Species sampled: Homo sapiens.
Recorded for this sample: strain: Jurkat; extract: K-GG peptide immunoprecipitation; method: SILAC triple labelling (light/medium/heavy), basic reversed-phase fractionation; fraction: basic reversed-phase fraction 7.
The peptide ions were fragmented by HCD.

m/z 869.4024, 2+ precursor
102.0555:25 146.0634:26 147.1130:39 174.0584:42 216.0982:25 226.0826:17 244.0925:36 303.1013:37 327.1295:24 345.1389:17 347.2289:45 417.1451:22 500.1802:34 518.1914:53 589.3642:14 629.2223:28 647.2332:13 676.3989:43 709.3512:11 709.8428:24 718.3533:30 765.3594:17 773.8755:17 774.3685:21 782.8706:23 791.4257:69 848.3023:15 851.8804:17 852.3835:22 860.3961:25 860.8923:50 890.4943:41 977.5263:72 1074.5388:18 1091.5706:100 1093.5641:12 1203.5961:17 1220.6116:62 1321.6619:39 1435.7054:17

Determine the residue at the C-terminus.
Asparagine, i.e. N.

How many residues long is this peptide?
Length: 15 residues.

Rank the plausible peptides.
(ac)-MENTENSVDSKSIKN
Posterior probability: 99%

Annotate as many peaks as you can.
imm. E = 102.0555; a1 = 146.0634; b1 = 174.0584; internal NT = 216.0982; internal EN-H2O = 226.0826; internal EN = 244.0925; b2 = 303.1013; internal ENT-H2O = 327.1295; internal ENT = 345.1389; b3 = 417.1451; b4-H2O = 500.1802; b4 = 518.1914; y5 = 589.3642; b5-H2O = 629.2223; b5 = 647.2332; y6 = 676.3989; y13-H2O++ = 709.3512; y13-NH3++ = 709.8428; y13++ = 718.3533; y14-H2O++ = 773.8755; y14-NH3++ = 774.3685; y14++ = 782.8706; y7 = 791.4257; b7 = 848.3023; parent-H2O++ = 860.3961; parent-NH3++ = 860.8923; y8 = 890.4943; y9 = 977.5263; y10-NH3 = 1074.5388; y10 = 1091.5706; y11-NH3 = 1203.5961; y11 = 1220.6116; y12 = 1321.6619; y13 = 1435.7054